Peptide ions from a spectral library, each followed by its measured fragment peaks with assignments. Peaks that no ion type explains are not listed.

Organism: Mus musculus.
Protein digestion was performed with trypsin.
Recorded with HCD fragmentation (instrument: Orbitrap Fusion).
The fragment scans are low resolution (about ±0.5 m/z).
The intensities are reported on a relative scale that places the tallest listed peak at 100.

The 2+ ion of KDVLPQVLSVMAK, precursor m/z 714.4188
129.05	90 y(1)-H2O
244.12	37 b(2)
325.13	25 b(3)-H2O
343.12	21 b(3)
349.23	19 y(3)
428.19	18 a(4)
438.25	20 b(4)-H2O or y(8)++
456.26	42 b(4)
893.80	92 b(8)
972.59	100 y(9)
973.50	41 y(9) isotope
1079.59	12 b(10)
1299.79	11 y(12)
Confidence: near certain

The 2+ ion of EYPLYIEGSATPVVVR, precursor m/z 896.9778
136.10	26 imm(Y)
175.06	26 y(1)
265.07	23 a(2)
372.14	32 b(3)-H2O
485.29	17 b(4)-H2O
503.22	23 b(4)
569.41	31 y(5)
666.20	18 b(5)
670.34	30 y(6)
741.36	18 y(7)
750.89	47 y(14)++
779.50	19 b(6)
828.38	41 y(8)
885.49	95 y(9)
886.49	52 y(9) isotope
996.53	19 y(10)-H2O
1014.49	97 y(10)
1015.55	60 y(10) isotope
1110.60	28 y(11)-NH3
1127.59	100 y(11)
1128.54	62 y(11) isotope
1290.68	58 y(12)
1291.62	49 y(12) isotope
1501.80	17 b(14)-H2O
Confidence: near certain